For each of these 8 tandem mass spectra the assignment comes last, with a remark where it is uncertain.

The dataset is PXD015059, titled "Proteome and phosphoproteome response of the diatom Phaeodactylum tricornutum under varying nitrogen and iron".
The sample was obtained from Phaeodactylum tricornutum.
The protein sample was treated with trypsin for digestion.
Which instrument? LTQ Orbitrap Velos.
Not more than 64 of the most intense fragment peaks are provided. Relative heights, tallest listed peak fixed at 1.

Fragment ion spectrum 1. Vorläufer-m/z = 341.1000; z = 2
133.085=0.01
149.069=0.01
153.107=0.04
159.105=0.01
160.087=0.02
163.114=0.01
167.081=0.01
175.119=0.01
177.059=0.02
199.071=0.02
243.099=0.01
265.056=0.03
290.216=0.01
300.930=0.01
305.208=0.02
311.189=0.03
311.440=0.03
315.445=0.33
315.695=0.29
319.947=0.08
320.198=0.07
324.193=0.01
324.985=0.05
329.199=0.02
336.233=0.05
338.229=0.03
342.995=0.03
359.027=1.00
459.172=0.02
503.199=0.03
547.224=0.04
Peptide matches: unidentified

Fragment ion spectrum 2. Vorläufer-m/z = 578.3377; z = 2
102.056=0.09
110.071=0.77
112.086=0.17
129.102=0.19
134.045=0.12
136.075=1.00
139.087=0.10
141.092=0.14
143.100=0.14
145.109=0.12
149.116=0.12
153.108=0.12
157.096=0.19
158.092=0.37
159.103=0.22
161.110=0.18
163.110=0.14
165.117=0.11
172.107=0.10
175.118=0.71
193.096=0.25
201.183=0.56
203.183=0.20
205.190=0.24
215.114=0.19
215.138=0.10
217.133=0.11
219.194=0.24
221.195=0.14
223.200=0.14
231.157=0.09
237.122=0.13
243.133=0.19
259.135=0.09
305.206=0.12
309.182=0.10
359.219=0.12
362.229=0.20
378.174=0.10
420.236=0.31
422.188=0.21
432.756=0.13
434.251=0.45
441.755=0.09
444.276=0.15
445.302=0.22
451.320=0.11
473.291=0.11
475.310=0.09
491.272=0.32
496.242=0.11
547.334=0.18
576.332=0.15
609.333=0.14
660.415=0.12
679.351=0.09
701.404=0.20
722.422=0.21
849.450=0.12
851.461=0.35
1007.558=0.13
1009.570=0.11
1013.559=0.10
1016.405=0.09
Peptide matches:
1. (+304.21)-ELLTGYR [0.55]
Peak assignments:
102.056=0.09 (?)
110.071=0.77 (?)
112.086=0.17 (imm. R-NH3)
129.102=0.19 (?)
134.045=0.12 (?)
136.075=1.00 (imm. Y)
139.087=0.10 (?)
141.092=0.14 (?)
143.100=0.14 (?)
145.109=0.12 (?)
149.116=0.12 (?)
153.108=0.12 (?)
157.096=0.19 (?)
158.092=0.37 (y1-NH3)
159.103=0.22 (?)
161.110=0.18 (?)
163.110=0.14 (?)
165.117=0.11 (?)
172.107=0.10 (?)
175.118=0.71 (y1)
193.096=0.25 (?)
201.183=0.56 (?)
203.183=0.20 (?)
205.190=0.24 (?)
215.114=0.19 (?)
215.138=0.10 (?)
217.133=0.11 (?)
219.194=0.24 (?)
221.195=0.14 (?)
223.200=0.14 (?)
231.157=0.09 (?)
237.122=0.13 (?)
243.133=0.19 (?)
259.135=0.09 (?)
305.206=0.12 (?)
309.182=0.10 (?)
359.219=0.12 (?)
362.229=0.20 (?)
378.174=0.10 (y3-NH3)
420.236=0.31 (?)
422.188=0.21 (?)
432.756=0.13 (?)
434.251=0.45 (b1)
441.755=0.09 (?)
444.276=0.15 (?)
445.302=0.22 (?)
451.320=0.11 (?)
473.291=0.11 (?)
475.310=0.09 (?)
491.272=0.32 (?)
496.242=0.11 (y4)
547.334=0.18 (b2)
576.332=0.15 (?)
609.333=0.14 (y5)
660.415=0.12 (b3)
679.351=0.09 (?)
701.404=0.20 (?)
722.422=0.21 (y6)
849.450=0.12 (?)
851.461=0.35 (?)
1007.558=0.13 (?)
1009.570=0.11 (?)
1013.559=0.10 (?)
1016.405=0.09 (?)

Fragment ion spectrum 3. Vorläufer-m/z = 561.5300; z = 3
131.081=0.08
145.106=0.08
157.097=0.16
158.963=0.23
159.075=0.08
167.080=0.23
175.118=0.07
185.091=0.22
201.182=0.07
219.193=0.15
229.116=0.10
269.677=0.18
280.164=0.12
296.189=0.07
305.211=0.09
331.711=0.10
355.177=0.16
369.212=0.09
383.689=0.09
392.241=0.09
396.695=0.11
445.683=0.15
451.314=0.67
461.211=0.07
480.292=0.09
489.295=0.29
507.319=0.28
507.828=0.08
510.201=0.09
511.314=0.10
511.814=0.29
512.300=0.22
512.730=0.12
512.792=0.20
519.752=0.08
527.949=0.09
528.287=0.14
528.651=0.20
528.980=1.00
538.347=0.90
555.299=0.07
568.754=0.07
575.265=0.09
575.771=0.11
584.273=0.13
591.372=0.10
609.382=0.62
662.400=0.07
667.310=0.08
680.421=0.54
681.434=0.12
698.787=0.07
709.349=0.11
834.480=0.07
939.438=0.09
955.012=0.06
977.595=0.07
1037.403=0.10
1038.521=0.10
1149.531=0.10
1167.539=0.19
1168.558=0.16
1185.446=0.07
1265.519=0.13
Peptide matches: none found

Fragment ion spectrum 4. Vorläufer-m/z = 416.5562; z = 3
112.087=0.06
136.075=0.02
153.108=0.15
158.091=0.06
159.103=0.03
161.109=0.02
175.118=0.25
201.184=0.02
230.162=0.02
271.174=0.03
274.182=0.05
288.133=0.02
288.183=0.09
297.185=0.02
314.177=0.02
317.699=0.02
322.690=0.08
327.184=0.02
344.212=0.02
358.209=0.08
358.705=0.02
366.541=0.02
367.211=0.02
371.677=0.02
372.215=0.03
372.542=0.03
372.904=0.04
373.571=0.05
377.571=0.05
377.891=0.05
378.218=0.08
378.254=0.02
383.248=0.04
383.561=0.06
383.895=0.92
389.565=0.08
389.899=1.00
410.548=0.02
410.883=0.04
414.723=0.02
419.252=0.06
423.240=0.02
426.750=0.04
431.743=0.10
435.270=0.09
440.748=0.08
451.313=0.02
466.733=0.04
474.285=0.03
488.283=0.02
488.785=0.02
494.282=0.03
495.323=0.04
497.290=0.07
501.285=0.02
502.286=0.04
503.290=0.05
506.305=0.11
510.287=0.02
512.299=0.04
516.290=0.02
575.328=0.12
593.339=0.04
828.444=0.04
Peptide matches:
1. (+304.21)-NRS(+79.97)AFLR [0.90]
Calculated monoisotopic mass: 1246.6490 Da
Residues the ladder does not order: F5-L6
Peak assignments:
112.087=0.06 (imm. R-NH3)
136.075=0.02 (?)
153.108=0.15 (?)
158.091=0.06 (y1-NH3)
159.103=0.03 (?)
161.109=0.02 (?)
175.118=0.25 (y1)
201.184=0.02 (?)
230.162=0.02 (?)
271.174=0.03 (y2-NH3)
274.182=0.05 (?)
288.133=0.02 (?)
288.183=0.09 (b2++)
297.185=0.02 (?)
314.177=0.02 (?)
317.699=0.02 (?)
322.690=0.08 (b3-H3PO4++)
327.184=0.02 (?)
344.212=0.02 (?)
358.209=0.08 (b4-H3PO4++)
358.705=0.02 (?)
366.541=0.02 (?)
367.211=0.02 (?)
371.677=0.02 (b3++)
372.215=0.03 (?)
372.542=0.03 (?)
372.904=0.04 (?)
373.571=0.05 (?)
377.571=0.05 (?)
377.891=0.05 (?)
378.218=0.08 (?)
378.254=0.02 (?)
383.248=0.04 (?)
383.561=0.06 (?)
383.895=0.92 (parent-H3PO4+++)
389.565=0.08 (?)
389.899=1.00 (?)
410.548=0.02 (parent-H2O+++)
410.883=0.04 (parent-NH3+++)
414.723=0.02 (?)
419.252=0.06 (b1)
423.240=0.02 (?)
426.750=0.04 (?)
431.743=0.10 (b5-H3PO4++)
435.270=0.09 (y3)
440.748=0.08 (?)
451.313=0.02 (?)
466.733=0.04 (?)
474.285=0.03 (?)
488.283=0.02 (b6-H3PO4++)
488.785=0.02 (?)
494.282=0.03 (?)
495.323=0.04 (?)
497.290=0.07 (?)
501.285=0.02 (?)
502.286=0.04 (?)
503.290=0.05 (?)
506.305=0.11 (y4)
510.287=0.02 (?)
512.299=0.04 (?)
516.290=0.02 (?)
575.328=0.12 (y5-H3PO4)
593.339=0.04 (?)
828.444=0.04 (?)

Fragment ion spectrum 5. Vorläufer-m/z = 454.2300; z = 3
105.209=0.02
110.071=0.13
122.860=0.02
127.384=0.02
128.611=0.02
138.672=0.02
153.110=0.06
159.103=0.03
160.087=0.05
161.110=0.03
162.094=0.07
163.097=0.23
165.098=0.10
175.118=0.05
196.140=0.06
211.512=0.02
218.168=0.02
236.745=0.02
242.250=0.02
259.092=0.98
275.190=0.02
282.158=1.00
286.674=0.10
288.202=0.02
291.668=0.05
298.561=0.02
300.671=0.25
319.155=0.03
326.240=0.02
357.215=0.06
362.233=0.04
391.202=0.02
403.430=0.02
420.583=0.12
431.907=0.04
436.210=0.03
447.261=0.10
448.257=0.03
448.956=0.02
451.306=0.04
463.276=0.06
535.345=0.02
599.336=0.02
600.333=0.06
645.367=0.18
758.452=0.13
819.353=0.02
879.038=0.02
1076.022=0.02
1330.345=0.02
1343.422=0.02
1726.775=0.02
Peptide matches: none found

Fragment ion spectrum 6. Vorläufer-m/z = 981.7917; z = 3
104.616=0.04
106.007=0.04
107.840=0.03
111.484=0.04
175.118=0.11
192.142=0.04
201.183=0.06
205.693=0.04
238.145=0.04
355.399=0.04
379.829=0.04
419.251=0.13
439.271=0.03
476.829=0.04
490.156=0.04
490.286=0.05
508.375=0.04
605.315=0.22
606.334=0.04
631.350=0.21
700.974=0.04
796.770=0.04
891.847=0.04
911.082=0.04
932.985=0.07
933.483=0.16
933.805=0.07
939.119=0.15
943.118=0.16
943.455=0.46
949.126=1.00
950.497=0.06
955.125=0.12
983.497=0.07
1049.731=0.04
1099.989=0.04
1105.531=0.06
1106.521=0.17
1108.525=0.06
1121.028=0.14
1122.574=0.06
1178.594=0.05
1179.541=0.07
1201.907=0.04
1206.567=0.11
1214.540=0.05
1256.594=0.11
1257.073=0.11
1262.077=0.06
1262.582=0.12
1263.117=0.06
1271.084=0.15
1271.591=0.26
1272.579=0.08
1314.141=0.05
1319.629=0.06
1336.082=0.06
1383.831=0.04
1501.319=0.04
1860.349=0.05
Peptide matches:
1. (+304.21)-NADFGYS(+79.97)SRQNITGASSGDLSNAAR [0.40]
2. (+304.21)-NADFGYSS(+79.97)RQNITGASSGDLSNAAR [0.35]
3. (+304.21)-NADFGY(+79.97)SSRQNITGASSGDLSNAAR [0.10]
The doubt is over which residue is modified.
Peak assignments (first sequence):
104.616=0.04 (?)
106.007=0.04 (?)
107.840=0.03 (?)
111.484=0.04 (?)
175.118=0.11 (y1)
192.142=0.04 (?)
201.183=0.06 (?)
205.693=0.04 (?)
238.145=0.04 (?)
355.399=0.04 (?)
379.829=0.04 (?)
419.251=0.13 (b1)
439.271=0.03 (?)
476.829=0.04 (?)
490.156=0.04 (?)
490.286=0.05 (b2)
508.375=0.04 (?)
605.315=0.22 (b3)
606.334=0.04 (?)
631.350=0.21 (y6)
700.974=0.04 (?)
796.770=0.04 (?)
891.847=0.04 (?)
911.082=0.04 (?)
932.985=0.07 (?)
933.483=0.16 (?)
933.805=0.07 (?)
939.119=0.15 (?)
943.118=0.16 (?)
943.455=0.46 (?)
949.126=1.00 (parent-H3PO4+++)
950.497=0.06 (?)
955.125=0.12 (?)
983.497=0.07 (?)
1049.731=0.04 (?)
1099.989=0.04 (?)
1105.531=0.06 (y12)
1106.521=0.17 (?)
1108.525=0.06 (?)
1121.028=0.14 (y22-H3PO4++)
1122.574=0.06 (?)
1178.594=0.05 (?)
1179.541=0.07 (?)
1201.907=0.04 (?)
1206.567=0.11 (y13)
1214.540=0.05 (?)
1256.594=0.11 (?)
1257.073=0.11 (b21++)
1262.077=0.06 (?)
1262.582=0.12 (?)
1263.117=0.06 (?)
1271.084=0.15 (?)
1271.591=0.26 (?)
1272.579=0.08 (?)
1314.141=0.05 (?)
1319.629=0.06 (y14)
1336.082=0.06 (?)
1383.831=0.04 (?)
1501.319=0.04 (?)
1860.349=0.05 (?)

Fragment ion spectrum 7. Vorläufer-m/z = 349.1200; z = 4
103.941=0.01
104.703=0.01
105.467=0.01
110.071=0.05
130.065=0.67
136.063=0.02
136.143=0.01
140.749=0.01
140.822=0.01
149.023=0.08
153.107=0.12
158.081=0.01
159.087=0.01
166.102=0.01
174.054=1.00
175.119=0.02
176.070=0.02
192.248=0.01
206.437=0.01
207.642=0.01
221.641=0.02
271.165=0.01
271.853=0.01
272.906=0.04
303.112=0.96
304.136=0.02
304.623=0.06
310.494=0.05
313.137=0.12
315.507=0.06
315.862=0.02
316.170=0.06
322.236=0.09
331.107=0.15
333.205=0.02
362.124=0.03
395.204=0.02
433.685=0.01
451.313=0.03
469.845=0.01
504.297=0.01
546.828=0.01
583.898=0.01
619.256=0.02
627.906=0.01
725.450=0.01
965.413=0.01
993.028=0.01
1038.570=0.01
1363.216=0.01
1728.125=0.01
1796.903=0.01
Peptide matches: none found

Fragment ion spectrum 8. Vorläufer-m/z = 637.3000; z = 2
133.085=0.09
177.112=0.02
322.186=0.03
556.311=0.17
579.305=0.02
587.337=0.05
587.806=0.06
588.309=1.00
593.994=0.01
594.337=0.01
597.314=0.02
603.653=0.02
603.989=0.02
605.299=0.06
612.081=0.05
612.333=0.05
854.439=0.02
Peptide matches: no confident match